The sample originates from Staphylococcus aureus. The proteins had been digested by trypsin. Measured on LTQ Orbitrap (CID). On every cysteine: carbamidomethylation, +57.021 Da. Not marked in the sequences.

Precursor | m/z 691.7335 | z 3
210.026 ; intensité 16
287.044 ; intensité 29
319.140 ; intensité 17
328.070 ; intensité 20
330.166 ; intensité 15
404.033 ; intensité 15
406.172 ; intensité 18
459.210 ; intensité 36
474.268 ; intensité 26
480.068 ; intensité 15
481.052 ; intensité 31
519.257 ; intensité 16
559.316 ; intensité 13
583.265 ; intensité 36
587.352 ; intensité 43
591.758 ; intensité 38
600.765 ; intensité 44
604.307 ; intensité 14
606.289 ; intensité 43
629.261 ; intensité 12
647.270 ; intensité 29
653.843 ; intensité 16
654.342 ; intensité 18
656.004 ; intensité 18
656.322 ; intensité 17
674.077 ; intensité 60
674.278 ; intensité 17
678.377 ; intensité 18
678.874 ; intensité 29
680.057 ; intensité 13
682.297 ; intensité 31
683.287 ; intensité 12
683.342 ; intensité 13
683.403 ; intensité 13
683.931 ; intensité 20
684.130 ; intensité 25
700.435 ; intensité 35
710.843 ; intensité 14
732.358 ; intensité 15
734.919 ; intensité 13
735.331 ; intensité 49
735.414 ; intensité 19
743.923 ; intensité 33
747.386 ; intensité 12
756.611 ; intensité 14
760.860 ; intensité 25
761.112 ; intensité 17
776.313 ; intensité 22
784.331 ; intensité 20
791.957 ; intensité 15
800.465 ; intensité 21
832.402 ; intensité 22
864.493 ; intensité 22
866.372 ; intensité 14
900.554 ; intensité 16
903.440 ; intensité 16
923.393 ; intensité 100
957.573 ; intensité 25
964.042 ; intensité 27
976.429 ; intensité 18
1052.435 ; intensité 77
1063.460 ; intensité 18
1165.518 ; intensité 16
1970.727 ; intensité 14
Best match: IVISHGNGPQIGSLLIQQAK
Chance of being right: 90%
Modifications: none
Elemental formula: C92H157N27O27
Error: +2.1 ppm
Share of listed intensity explained: 23%
Cleavages seen: 7 of 19
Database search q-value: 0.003
From protein: Carbamate kinase 2 (arcC2, P63555)
Annotated peaks: y(4) 474.27; y(5) 587.35; y(6) 700.44; y(8) 900.55; y(9) 957.57; b(15)++ 743.92; b(16)++ 800.47; b(17)++ 864.49; b(19)++ 964.04; y(6)-NH3 683.40; b(14)-H2O++ 678.38; b(14)-NH3++ 678.87; b(15)-H2O++ 734.92; b(15)-NH3++ 735.41; b(16)-NH3++ 791.96